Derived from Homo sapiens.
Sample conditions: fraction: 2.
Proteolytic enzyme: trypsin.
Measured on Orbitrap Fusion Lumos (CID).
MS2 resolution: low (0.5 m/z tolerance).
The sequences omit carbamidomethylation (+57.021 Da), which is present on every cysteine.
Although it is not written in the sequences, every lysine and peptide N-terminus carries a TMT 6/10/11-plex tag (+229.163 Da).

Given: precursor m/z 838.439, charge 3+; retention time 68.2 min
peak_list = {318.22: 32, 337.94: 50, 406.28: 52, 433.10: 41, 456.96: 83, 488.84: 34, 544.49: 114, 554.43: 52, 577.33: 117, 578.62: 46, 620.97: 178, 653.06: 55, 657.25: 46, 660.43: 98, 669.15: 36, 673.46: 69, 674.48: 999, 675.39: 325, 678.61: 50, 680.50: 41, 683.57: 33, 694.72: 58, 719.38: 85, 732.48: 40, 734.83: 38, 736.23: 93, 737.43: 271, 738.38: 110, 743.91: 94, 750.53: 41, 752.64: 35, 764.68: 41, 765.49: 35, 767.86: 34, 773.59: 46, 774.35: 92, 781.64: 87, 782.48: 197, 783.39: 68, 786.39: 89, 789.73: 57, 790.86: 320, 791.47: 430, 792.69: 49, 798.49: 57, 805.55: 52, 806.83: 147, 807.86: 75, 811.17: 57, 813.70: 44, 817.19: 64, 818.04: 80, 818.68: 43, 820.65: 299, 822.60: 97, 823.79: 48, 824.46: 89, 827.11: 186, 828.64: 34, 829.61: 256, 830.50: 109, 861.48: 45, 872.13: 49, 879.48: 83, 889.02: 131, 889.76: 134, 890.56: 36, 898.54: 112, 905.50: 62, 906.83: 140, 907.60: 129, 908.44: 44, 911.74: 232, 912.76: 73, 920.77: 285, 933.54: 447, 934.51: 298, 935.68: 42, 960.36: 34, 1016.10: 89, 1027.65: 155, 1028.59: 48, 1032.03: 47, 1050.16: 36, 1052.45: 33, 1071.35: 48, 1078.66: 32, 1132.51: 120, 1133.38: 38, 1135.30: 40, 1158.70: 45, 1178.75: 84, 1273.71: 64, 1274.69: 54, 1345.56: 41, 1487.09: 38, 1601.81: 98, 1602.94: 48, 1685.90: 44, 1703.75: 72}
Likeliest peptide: SVSSFPVPQDNVDTHPGSGK
How sure: 0.99
Lower-ranked matches: none
Mods: only the fixed ones
Elemental formula: C104[13C]8H175N27[15N]2O36
Calculated mass: 2512.2964 Da
Backbone bonds with an ion: 9 of 19
Protein: Autophagy-related protein 16-1 (ATG16L1, Q676U5)
Precursor neutral mass: 2512.295 Da
Ion assignments: 577.33 = y4 | 674.48 = y5 | 406.28 = y6++ | 456.96 = y7++ | 1027.65 = y8 | 620.97 = y10++ | 678.61 = y11++ | 790.86 = y13++ | 889.02 = y15++ | 737.43 = b5 | 933.54 = b7 | 1158.70 = b9 | 1273.71 = b10 | 743.91 = b12++ | 1601.81 = b13 | 920.77 = b15++ | 719.38 = b5-H2O | 1032.03 = b18-H2O++ | 675.39 = y5 13C | 738.38 = b5 13C | 934.51 = b7 13C | 1028.59 = y8 13C | 1274.69 = b10 13C | 1602.94 = b13 13C